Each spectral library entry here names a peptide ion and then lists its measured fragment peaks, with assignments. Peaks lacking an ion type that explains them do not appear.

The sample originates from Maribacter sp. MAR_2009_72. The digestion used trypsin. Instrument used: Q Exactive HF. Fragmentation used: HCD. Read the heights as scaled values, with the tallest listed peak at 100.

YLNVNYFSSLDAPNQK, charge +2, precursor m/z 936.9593
129.1025, 24.9 "y1-H2O"
136.0758, 73.1 "immonium Y"
147.1134, 16.1 "y1"
173.1283, 22.8 "internal SL-CO"
186.1228, 22.6 "internal NV-CO"
187.0715, 10.1 "internal DA"
201.1239, 26.4 "internal SL"
214.1178, 15.0 "internal NV"
228.1345, 14.1 "internal LN"
249.1600, 50.8 "a2"
277.1551, 38.3 "b2"
391.1983, 69.0 "b3"
462.2701, 11.8 "a4"
469.2425, 16.3 "y4-NH3"
486.2675, 100.0 "y4"
490.2658, 12.0 "b4"
557.3035, 64.3 "y5"
587.2839, 12.8 "b5-NH3"
672.3339, 23.2 "y6"
750.3496, 23.0 "b6-NH3"
785.4143, 11.9 "y7"
872.4492, 16.5 "y8"
959.4787, 48.7 "y9"
1106.5480, 61.8 "y10"
1269.6122, 29.7 "y11"
1383.6536, 45.5 "y12"
1482.7277, 10.6 "y13"
Posterior probability: 99%

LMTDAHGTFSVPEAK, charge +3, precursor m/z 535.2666
120.0807, 29.4 "immonium F"
129.1021, 44.7 "y1-H2O"
130.0861, 20.0 "y1-NH3"
147.1126, 29.4 "y1"
200.1399, 9.0 "y2-H2O"
217.1361, 100.0 "a2"
218.1506, 53.3 "y2"
245.1300, 27.8 "b2"
298.1386, 17.6 "internal PEA"
425.1772, 14.8 "internal TDAH"
426.2346, 7.0 "y4-H2O"
444.2451, 93.8 "y4"
527.7708, 7.1 "y10-H2O++"
572.2951, 14.0 "y11++"
630.3448, 12.3 "y6"
671.3345, 16.9 "y13-H2O++"
671.8234, 8.3 "y13-NH3++"
680.3275, 40.6 "y13++"
736.8405, 7.9 "y14-H2O++"
737.3510, 8.2 "y14-NH3++"
745.8544, 14.1 "y14++"
777.4078, 9.5 "y7"
935.4826, 37.4 "y9"
Posterior probability: 99%

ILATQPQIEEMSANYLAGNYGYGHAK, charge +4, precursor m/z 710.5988
199.1808, 48.6 "a2"
227.1755, 44.2 "b2"
268.1657, 74.0 "internal LAT-H2O"
286.1766, 18.1 "internal LAT"
298.2128, 13.2 "b3"
339.2036, 14.4 "internal PQI"
412.2297, 15.2 "y4"
414.2343, 10.8 "internal LATQ"
468.2461, 13.9 "internal PQIE"
509.3113, 13.7 "b5-H2O"
527.3198, 33.1 "b5"
575.2930, 12.8 "y5"
597.2855, 15.0 "internal PQIEE"
752.4297, 20.8 "b7"
795.3760, 18.8 "y7"
909.4125, 13.3 "y8"
966.4424, 72.0 "y9"
1037.4800, 100.0 "y10"
1150.5659, 42.2 "y11"
1313.6246, 15.1 "y12"
1427.6625, 12.2 "y13"
Posterior probability: 99%

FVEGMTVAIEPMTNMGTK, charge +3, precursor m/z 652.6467
147.1130, 16.3 "y1"
219.1493, 27.7 "a2"
247.1440, 10.8 "b2"
330.1470, 20.7 "internal PMT"
436.2269, 12.3 "y4"
440.2061, 30.1 "y8++"
550.2617, 12.2 "y5"
647.2800, 9.3 "b6-H2O"
665.2889, 8.8 "b6"
764.3702, 11.4 "b7"
782.3505, 21.3 "y7"
817.3912, 13.9 "b8-H2O"
835.4037, 10.6 "b8"
879.4067, 100.0 "y8"
990.4431, 13.2 "y9-H2O"
1008.4522, 14.3 "y9"
Posterior probability: 99%